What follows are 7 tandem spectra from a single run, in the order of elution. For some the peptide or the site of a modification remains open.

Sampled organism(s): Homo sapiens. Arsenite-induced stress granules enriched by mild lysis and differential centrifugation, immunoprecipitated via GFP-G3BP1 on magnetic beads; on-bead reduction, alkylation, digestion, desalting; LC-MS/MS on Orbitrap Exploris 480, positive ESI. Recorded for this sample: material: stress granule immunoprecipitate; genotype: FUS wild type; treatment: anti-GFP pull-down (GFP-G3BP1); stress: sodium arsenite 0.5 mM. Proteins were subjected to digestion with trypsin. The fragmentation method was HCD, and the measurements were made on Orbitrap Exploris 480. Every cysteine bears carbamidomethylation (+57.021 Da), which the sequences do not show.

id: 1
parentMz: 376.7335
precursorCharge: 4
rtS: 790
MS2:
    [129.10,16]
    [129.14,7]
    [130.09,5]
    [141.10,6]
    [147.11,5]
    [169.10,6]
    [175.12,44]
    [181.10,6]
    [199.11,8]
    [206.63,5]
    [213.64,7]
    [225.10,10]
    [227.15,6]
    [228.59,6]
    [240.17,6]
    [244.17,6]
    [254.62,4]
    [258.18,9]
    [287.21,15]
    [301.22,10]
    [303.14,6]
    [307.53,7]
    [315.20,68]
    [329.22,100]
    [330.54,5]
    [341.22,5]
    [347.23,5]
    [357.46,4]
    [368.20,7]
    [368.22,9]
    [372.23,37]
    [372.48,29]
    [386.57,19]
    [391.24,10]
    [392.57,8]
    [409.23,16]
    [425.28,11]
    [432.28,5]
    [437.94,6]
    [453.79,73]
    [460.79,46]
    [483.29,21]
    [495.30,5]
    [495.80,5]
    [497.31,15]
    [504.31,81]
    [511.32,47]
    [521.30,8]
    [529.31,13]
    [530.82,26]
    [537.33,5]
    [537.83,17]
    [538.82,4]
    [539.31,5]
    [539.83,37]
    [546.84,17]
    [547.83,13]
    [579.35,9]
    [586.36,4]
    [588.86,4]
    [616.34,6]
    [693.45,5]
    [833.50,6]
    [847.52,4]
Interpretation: no peptide assigned

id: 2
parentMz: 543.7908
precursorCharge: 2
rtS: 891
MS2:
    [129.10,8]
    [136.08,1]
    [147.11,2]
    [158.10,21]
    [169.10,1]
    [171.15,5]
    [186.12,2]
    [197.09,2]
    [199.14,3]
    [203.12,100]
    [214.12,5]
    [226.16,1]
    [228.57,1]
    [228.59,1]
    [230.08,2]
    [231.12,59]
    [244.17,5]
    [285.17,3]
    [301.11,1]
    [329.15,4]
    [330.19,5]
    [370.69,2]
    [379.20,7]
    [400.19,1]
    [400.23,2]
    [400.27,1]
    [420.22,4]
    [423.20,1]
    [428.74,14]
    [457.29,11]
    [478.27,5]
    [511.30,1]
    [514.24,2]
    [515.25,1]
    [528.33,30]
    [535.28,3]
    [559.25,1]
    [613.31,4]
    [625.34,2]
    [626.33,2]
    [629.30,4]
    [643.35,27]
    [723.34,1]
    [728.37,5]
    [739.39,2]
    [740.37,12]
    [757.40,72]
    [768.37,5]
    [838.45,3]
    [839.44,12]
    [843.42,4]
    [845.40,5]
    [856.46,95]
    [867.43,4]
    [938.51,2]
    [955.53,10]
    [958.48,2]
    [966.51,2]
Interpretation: no reliable match

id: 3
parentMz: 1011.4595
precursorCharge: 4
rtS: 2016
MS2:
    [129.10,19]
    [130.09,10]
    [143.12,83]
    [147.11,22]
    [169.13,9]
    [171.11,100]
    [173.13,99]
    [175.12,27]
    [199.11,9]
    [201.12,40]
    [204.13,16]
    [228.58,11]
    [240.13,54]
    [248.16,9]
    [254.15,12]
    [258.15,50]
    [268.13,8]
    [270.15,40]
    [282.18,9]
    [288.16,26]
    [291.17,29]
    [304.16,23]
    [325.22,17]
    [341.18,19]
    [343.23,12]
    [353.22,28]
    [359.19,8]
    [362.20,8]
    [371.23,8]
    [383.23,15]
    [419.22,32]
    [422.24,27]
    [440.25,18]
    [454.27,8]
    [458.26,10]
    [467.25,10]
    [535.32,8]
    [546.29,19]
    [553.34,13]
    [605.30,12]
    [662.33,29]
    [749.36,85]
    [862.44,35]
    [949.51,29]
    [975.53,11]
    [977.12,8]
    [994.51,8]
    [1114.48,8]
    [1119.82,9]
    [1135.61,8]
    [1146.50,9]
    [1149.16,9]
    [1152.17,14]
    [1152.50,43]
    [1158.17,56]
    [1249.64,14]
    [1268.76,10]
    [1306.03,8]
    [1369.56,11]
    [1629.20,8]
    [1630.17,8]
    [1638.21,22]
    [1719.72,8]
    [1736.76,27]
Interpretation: unidentified

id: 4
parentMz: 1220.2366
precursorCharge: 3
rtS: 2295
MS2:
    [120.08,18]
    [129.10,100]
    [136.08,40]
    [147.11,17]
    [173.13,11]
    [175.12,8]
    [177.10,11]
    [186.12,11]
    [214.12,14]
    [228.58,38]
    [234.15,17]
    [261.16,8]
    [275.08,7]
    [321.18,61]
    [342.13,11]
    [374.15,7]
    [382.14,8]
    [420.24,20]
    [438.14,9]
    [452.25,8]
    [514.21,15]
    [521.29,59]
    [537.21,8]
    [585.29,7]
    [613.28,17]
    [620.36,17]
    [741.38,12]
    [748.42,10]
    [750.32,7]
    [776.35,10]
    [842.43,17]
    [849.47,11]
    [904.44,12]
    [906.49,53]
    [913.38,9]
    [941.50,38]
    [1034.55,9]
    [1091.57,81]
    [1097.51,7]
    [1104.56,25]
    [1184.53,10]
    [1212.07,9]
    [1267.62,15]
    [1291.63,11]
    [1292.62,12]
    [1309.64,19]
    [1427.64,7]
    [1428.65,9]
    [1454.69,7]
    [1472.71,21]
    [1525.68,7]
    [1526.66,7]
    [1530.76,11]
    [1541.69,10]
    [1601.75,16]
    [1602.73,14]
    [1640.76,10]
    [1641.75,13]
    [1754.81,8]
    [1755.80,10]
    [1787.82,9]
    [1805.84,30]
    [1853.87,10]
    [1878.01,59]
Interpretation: no reliable match

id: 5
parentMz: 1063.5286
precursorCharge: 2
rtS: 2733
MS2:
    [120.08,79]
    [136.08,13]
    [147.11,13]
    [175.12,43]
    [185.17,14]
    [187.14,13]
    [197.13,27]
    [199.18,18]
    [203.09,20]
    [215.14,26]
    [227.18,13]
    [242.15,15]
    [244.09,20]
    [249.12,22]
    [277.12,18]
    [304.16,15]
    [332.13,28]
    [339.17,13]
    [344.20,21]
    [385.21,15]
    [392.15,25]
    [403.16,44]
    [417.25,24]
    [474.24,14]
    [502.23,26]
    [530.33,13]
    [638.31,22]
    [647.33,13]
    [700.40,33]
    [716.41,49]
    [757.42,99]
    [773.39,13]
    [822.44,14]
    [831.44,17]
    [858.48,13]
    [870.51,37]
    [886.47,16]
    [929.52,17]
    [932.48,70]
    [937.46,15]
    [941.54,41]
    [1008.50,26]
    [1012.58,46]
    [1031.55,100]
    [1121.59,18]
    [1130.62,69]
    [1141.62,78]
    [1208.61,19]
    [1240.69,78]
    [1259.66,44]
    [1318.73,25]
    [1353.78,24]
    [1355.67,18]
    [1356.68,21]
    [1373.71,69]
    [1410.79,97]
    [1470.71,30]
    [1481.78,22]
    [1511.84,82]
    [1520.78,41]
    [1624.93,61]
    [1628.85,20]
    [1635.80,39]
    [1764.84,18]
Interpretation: ITFEDFNEVVTDWILER (secure, 99%)
Formula: C98H144N22O31
Error: +2.8 ppm
Protein: Centrin-3 (CETN3, O15182)
Residues whose order the peaks leave open: I1-T2
Peak labels:
120.08  imm. F
175.12  y1
187.14  a2
197.13  b2-H2O
215.14  b2
304.16  y2
344.20  b3-H2O
392.15  internal-FED
403.16  internal-TDW
417.25  y3
502.23  internal-VTDW
530.33  y4
716.41  y5
831.44  y6
932.48  y7
1031.55  y8
1130.62  y9
1259.66  y10
1356.68  y11-NH3
1373.71  y11
1520.78  y12
1635.80  y13
1764.84  y14

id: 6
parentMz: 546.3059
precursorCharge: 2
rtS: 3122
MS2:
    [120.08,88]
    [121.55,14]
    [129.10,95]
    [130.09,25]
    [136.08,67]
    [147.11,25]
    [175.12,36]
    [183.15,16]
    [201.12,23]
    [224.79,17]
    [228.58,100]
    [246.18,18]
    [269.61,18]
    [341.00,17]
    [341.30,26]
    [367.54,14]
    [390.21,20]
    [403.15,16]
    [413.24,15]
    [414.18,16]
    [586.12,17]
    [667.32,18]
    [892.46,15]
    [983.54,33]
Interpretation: not identified

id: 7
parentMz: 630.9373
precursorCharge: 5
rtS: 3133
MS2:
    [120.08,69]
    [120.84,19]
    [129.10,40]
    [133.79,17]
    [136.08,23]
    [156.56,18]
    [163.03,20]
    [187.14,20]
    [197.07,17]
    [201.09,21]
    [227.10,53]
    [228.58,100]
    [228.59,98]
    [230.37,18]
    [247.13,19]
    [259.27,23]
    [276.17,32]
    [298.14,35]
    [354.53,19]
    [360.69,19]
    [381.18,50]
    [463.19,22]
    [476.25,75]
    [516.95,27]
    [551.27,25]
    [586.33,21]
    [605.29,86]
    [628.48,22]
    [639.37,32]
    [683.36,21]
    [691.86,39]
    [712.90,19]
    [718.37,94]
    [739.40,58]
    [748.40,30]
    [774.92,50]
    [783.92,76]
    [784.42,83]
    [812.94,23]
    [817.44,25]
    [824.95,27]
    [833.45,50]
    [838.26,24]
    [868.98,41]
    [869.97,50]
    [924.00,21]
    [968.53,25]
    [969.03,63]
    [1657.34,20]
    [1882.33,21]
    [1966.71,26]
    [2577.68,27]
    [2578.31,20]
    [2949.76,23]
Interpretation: ELAGLHHSLSHSLLAVAQAPEATVLEAETR (probable, 90%)
Formula: C137H224N40O45
Error: +1.0 ppm
Protein: Centrosome-associated protein CEP250 (CEP250, Q9BV73)
Residues whose order the peaks leave open: E1-L13, Q18-T23, A27-E28, T29-R30
Peak labels:
276.17  y2
298.14  internal-APE
476.25  y4
551.27  y10-NH3++
605.29  y5
691.86  b13++
718.37  y6
739.40  b14-H2O++
748.40  b14++
774.92  b15-H2O++
783.92  b15++
784.42  b15++ isotope
817.44  y7
833.45  b16++
868.98  b17++
924.00  b18-H2O++